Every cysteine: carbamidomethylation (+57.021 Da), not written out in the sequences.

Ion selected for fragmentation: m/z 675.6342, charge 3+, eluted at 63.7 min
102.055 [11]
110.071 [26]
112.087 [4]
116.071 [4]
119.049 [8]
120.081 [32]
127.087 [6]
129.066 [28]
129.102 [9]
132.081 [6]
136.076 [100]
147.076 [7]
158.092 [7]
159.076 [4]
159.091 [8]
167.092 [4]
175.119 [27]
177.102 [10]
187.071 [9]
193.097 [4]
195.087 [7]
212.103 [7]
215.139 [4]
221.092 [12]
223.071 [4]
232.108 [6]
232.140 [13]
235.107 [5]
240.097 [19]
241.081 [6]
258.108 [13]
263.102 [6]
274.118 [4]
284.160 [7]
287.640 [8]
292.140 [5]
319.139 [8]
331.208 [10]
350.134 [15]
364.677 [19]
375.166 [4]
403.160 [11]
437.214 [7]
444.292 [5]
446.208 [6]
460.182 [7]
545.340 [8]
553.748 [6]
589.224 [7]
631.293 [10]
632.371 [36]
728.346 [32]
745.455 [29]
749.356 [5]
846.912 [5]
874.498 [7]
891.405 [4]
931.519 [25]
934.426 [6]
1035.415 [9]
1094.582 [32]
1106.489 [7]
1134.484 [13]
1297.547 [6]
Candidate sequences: {"FDEWRDEGVYPGHFDR": 0.99}
Mods: none | Chemical formula: C92H121N25O28 | Calculated monoisotopic mass: 2023.8813 Da | Precursor mass error: -0.3 ppm | Matched intensity: 48% | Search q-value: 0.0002 | Organism: Brugia malayi | Neutral mass: 2023.881 Da | Order not fixed by the main ion series: F1-D2, E3-G8, F14-D15
Fragment matches:
102.055 [11] "imm. E"
110.071 [26] "imm. H"
112.087 [4] "imm. R-NH3"
116.071 [4] "unknown"
119.049 [8] "unknown"
120.081 [32] "imm. F"
127.087 [6] "unknown"
129.066 [28] "unknown"
129.102 [9] "unknown"
132.081 [6] "unknown"
136.076 [100] "imm. Y"
147.076 [7] "unknown"
158.092 [7] "y1-NH3+"
159.076 [4] "int EG-CO"
159.091 [8] "imm. W"
167.092 [4] "int GH-CO"
175.119 [27] "y1+"
177.102 [10] "unknown"
187.071 [9] "int EG"
193.097 [4] "unknown"
195.087 [7] "int GH"
212.103 [7] "unknown"
215.139 [4] "unknown"
221.092 [12] "unknown"
223.071 [4] "unknown"
232.108 [6] "unknown"
232.140 [13] "unknown"
235.107 [5] "a2+"
240.097 [19] "unknown"
241.081 [6] "unknown"
258.108 [13] "unknown"
263.102 [6] "b2+"
274.118 [4] "unknown"
284.160 [7] "unknown"
287.640 [8] "y4++"
292.140 [5] "int PGH"
319.139 [8] "unknown"
331.208 [10] "unknown"
350.134 [15] "unknown"
364.677 [19] "y6++"
375.166 [4] "unknown"
403.160 [11] "unknown"
437.214 [7] "y3+"
444.292 [5] "unknown"
446.208 [6] "y7++"
460.182 [7] "unknown"
545.340 [8] "unknown"
553.748 [6] "unknown"
589.224 [7] "unknown"
631.293 [10] "y5+"
632.371 [36] "unknown"
728.346 [32] "y6+"
745.455 [29] "unknown"
749.356 [5] "unknown"
846.912 [5] "unknown"
874.498 [7] "unknown"
891.405 [4] "y7+"
931.519 [25] "unknown"
934.426 [6] "unknown"
1035.415 [9] "b8+"
1094.582 [32] "unknown"
1106.489 [7] "a9+"
1134.484 [13] "b9+"
1297.547 [6] "b10+"
Likely also present: EQYGEISTIVGR, charge 2, m/z 676.34; its peaks: 232.140 -> y2+ | 258.108 -> b2+ | 331.208 -> y3+ | 444.292 -> y4+ | 545.340 -> y5+ | 632.371 -> y6+ | 745.455 -> y7+ | 874.498 -> y8+ | 931.519 -> y9+ | 1094.582 -> y10+

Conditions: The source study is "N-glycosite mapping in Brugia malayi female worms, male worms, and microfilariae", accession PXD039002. organism=Brugia malayi. The sample: material: microfilariae; time: microfilariae; treatment: PNGase F deglycosylation in 18O water; extract: total tryptic peptides (no enrichment). Protein digestion was performed with trypsin. How were the spectra acquired? On Q Exactive, using HCD.